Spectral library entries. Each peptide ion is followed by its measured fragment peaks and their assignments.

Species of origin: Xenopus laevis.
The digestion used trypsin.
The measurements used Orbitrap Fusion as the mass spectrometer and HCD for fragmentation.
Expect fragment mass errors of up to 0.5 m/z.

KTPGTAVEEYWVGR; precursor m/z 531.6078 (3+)
129.1 100
136.2 63 imm(Y)
147.1 44
159.1 48 imm(W)
173.2 58
187.1 49
201.1 19
212.2 20
215.1 32 y2-NH3
259.0 21 y4^2
260.2 30
272.1 34
327.0 25 b3
328.2 16
331.1 37 y3
332.2 15
359.2 31
385.2 15
425.1 23
426.2 18
437.2 16
457.4 21 b9^2
475.4 20
497.2 15
517.3 71 y4
518.2 34
522.4 34
585.1 66
614.4 64
637.5 25
655.3 30 b7
680.3 59 y5
681.3 24
687.5 20
704.1 14
705.0 16
730.4 24
748.8 19
756.5 15
787.2 31
809.4 18 y6
810.3 21
819.6 15
849.4 11
864.3 13
874.6 13
902.9 10
920.2 21
924.3 18
938.4 18 y7
939.4 14
955.4 11
1002.4 7
1012.9 10
1021.4 7
1048.6 8
1065.3 8
1066.4 11
1108.6 6 y9
1114.3 7
1115.5 6
1138.6 5
1160.7 5
1282.7 5
Confidence in the match: 0.99

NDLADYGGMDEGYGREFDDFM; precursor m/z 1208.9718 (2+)
129.2 22
136.0 32 imm(Y)
184.2 18
185.2 20
201.1 18
229.2 22
230.1 95 b2
231.1 21
244.2 16
297.1 17 y2
300.2 18
315.1 19 a3
326.2 16 b3-NH3
343.2 100 b3
344.2 23
378.1 15
414.2 38 b4
415.1 20
461.2 15
462.2 13
483.1 20
497.4 13
511.2 17 b5-H2O
512.1 16
529.2 25 b5
578.4 13
613.4 12
646.4 13
657.2 12 y5-NH3
692.3 21 b6
702.5 13
825.3 13
871.5 14
887.4 17
906.7 17
919.4 13 b9-H2O
960.7 14
1016.3 28 y8
1017.4 28
1018.3 19
1066.4 17
1068.9 16
1082.6 16
1179.5 15 y9
1184.6 13
1199.9 13 prec-H2O^2
1216.4 16
1236.5 31 y10
1237.5 22 y10+i
1314.5 14
1318.5 14
1324.0 18
1366.5 30
1372.5 20
1399.0 19
1430.5 12
1479.6 13
1480.6 21 y12
1481.6 14 y12+i
1482.6 18
1669.7 15
1725.6 19 y15
1726.6 31
1727.7 18
Confidence in the match: 0.99